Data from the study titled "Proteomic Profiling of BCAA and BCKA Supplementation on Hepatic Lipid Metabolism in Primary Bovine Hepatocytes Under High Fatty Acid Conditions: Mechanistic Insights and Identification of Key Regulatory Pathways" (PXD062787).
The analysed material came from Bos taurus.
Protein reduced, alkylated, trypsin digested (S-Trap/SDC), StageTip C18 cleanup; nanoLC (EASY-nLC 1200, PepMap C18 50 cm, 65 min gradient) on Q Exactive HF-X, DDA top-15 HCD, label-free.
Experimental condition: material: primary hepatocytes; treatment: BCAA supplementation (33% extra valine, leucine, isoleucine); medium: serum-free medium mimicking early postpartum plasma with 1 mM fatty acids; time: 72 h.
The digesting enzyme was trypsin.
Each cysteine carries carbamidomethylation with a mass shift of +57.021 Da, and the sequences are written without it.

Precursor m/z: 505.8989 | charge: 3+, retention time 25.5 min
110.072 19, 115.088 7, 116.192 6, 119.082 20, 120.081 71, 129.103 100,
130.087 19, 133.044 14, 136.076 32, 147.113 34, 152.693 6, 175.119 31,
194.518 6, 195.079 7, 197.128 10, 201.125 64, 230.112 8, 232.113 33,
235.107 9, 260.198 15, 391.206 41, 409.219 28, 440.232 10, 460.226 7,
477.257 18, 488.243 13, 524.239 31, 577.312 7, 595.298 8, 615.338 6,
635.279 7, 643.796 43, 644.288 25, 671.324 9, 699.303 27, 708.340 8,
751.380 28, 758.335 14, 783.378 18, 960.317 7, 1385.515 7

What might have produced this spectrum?
TQNREESFDFSR
Estimated probability: 0.99

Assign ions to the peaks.
ion	m/z
y1	175.119
y3	409.219
y4	524.239
y5	671.324
y10 2+	643.796
b2	230.112
b6	758.335
y3-H2O	391.206
y10-NH3 2+	635.279
y11-NH3 2+	699.303
Imm-F	120.081

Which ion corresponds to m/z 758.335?
m/z 758.335 is b6: the first 6 residues (TQNREE), charge 1+.

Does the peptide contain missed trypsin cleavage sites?
1, located after R4.